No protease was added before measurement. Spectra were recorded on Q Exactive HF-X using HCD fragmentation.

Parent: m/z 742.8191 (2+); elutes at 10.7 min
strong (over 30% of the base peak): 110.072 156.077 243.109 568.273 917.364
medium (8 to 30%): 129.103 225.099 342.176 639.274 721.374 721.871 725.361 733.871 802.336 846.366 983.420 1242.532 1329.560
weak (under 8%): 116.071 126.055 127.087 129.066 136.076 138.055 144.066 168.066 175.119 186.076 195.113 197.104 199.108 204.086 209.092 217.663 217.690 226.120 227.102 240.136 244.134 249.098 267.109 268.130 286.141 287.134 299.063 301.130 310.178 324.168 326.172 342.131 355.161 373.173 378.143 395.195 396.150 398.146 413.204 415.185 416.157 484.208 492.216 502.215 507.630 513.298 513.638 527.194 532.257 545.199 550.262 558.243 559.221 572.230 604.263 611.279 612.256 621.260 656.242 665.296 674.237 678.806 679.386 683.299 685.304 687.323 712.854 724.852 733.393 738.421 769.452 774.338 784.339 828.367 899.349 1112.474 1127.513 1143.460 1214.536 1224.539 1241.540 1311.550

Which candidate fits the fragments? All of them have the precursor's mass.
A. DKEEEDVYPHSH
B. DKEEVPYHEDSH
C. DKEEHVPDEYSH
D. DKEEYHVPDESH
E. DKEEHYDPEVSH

Best fit: E

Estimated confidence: 99%
Assignments:
- 156.077: y1
- 243.109: y2
- 568.273: y5
- 110.072: immonium H
- 917.364: b7
- 225.099: y2-18
- 639.274: b5
- 802.336: b6
- 342.176: y3
- 1242.532: b10
- 1329.560: b11
- 846.366: y7
- 983.420: y8
- 227.102: b2-17
- 373.173: b3
- 1143.460: b9
- 244.134: b2
- 416.157: internal HYD
- 683.299: y6
- 611.279: a5
- 355.161: b3-18
- 226.120: b2-18
- 621.260: y10^2
- 1311.550: b11-18
- 502.215: b4
- 413.204: internal PEVS
- 550.262: y5-18
- 685.304: y11^2
- 492.216: y8^2
- 326.172: internal PEV
- 612.256: y10-18^2
- 899.349: b7-18
- 545.199: internal EHYD
- 267.109: internal EH
- 572.230: b9^2
- 1112.474: y9
- 1214.536: a10
- 774.338: a6
- 396.150: internal EEH
- 484.208: b4-18
- 378.143: internal EEH-18
- 342.131: internal DPE
- 301.130: internal HY
- 249.098: internal EH-18
- 136.076: immonium Y
- 324.168: y3-18